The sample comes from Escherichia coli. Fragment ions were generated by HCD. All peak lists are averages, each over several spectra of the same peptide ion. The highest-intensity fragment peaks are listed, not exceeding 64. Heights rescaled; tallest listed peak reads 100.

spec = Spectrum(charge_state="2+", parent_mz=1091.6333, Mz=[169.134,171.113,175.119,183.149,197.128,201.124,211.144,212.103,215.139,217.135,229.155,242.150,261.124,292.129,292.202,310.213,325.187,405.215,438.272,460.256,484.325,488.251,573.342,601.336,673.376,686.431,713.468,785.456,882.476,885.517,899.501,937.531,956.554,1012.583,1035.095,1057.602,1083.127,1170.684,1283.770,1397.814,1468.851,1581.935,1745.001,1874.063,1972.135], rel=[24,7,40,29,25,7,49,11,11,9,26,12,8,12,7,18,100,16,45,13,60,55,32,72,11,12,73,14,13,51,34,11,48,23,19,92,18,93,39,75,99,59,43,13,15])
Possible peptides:
#1 IPVQYLANLLTAGDTKPVLR (very strong)
Mods: none
Chemical formula: C100H168N26O28
Theoretical neutral mass: 2181.2521 Da
Peak identities: 175.119 is y1 | 484.325 is y4 | 713.468 is y6 | 885.517 is y8 | 956.554 is y9 | 1057.602 is y10 | 1170.684 is y11 | 1283.770 is y12 | 1397.814 is y13 | 1468.851 is y14 | 1581.935 is y15 | 1745.001 is y16 | 1972.135 is y18 | 1035.095 is y19^2+ | 211.144 is b2 | 310.213 is b3 | 438.272 is b4 | 601.336 is b5 | 785.456 is b7 | 899.501 is b8 | 1012.583 is b9 | 292.202 is b3-H2O | 882.476 is b8-NH3 | 183.149 is a2 | 573.342 is a5 | 1083.127 is prec-NH3^2+ | 169.134 is int PV-CO | 197.128 is int PV | 215.139 is int LT | 292.129 is int QY | 325.187 is int PVQ | 405.215 is int QYL | 488.251 is int PVQY